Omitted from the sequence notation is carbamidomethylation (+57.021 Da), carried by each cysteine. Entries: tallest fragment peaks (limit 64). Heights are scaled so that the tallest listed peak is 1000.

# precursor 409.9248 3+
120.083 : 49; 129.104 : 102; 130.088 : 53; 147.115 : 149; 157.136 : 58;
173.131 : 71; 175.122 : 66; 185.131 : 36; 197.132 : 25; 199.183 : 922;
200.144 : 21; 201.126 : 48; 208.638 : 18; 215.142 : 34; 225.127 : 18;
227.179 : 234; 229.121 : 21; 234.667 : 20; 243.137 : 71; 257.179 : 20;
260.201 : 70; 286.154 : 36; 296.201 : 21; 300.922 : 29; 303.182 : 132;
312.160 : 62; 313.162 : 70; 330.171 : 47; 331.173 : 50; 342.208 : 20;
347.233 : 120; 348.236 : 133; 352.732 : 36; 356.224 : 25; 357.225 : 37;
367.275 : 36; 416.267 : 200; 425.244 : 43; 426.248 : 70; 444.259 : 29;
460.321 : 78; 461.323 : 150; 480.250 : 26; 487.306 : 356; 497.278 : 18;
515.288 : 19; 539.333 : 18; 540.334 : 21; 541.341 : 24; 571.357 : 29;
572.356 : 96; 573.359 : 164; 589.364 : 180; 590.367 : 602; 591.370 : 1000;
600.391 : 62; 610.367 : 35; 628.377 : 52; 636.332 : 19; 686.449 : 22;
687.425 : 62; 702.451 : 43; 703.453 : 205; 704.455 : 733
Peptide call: AKDLLSLAIQR
Match probability: 0.90
Molecular formula: C54H98N16O16 | Explained intensity: 15% | Backbone bonds with an ion: 7 of 10 | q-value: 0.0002 | Protein: Ribonuclease Y (rny, A0A1D2LR56) | Position in protein: 190-200 | Taxon: Brochothrix thermosphacta
Explained peaks:
y4 487.306
y3 416.267
y2 303.182
y1 175.122
y6 687.425
y5 600.391
b6 628.377
y2-17 286.154
b6-18 610.367
b5 541.341
b2 200.144
y3^2 208.638

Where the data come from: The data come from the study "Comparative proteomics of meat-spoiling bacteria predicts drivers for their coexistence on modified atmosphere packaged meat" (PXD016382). Recorded for this sample: material: bacterial cells; medium: meat simulation medium; time: exponential growth phase. The peptides come from proteins digested with trypsin. Instrument and fragmentation method: Q Exactive HF-X, HCD.